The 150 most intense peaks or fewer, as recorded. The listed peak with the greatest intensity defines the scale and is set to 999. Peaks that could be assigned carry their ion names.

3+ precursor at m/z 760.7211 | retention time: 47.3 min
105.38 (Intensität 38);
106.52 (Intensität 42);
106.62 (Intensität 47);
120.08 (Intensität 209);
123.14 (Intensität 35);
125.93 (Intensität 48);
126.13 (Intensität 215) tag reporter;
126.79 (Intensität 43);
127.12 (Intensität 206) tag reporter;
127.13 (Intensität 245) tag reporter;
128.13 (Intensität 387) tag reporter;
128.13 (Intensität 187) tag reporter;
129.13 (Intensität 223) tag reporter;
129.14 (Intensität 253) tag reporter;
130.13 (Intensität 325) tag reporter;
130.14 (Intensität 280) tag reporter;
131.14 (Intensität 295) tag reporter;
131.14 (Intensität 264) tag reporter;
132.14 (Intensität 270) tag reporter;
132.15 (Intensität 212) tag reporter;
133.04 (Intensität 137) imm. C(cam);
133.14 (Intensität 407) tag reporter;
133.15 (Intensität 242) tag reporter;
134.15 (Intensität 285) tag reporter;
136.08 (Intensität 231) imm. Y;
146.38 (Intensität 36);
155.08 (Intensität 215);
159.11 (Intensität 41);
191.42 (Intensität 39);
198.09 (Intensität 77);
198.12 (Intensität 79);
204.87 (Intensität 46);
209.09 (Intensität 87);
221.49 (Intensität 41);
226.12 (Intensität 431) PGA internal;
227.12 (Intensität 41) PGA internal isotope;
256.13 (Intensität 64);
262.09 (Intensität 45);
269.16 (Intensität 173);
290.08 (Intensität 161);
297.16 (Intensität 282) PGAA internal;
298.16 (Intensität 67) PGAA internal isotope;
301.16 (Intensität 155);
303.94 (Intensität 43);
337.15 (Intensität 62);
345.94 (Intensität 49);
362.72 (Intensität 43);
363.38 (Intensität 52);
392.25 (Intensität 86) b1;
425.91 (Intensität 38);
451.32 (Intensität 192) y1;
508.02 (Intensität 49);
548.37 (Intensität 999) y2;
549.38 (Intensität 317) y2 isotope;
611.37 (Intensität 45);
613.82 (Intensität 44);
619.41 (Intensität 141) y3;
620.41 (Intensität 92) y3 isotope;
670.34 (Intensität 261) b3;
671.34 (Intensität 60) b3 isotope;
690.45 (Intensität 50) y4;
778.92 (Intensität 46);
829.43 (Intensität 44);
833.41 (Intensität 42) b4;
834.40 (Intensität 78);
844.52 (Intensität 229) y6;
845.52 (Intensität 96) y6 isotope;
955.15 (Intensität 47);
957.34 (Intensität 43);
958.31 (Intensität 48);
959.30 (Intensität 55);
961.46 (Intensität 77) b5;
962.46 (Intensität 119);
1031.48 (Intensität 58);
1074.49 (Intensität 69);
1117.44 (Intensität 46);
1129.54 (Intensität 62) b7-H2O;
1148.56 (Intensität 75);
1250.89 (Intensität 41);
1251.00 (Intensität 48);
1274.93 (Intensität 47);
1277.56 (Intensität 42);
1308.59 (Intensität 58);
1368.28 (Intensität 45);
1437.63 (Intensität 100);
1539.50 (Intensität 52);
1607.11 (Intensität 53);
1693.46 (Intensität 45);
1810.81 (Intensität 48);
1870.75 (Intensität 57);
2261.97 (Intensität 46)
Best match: [TMTpro]-SYDYQSVC[Carbamidomethyl]EPGAAPK[TMTpro] (confidence 99%)
Modifications: a TMTpro tag on the N-terminus, carbamidomethylation on C8 and a TMTpro tag on K15
Molecular formula: C88[13C]14H156N20[15N]4O32S
Calculated monoisotopic mass: 2279.1389 Da
Precursor error: +1.1 ppm
Bond coverage: 9 of 14
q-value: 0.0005
Precursor neutral mass: 2279.141 Da
Residues the ladder does not order: Y2-D3, S6-E9, P10-G11

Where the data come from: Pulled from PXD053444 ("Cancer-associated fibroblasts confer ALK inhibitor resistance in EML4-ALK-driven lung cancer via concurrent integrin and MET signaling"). Source species: Homo sapiens. Experimental condition: run type: fraction series; extract: whole proteome (no phospho-enrichment); tmt channels: vehicle (DMSO) or ALK inhibitor (AL1), monoculture or coculture with fibroblasts, 4 replicates each; fraction: 11. The protein sample was treated with trypsin for digestion. Run on Q Exactive, fragmented with HCD.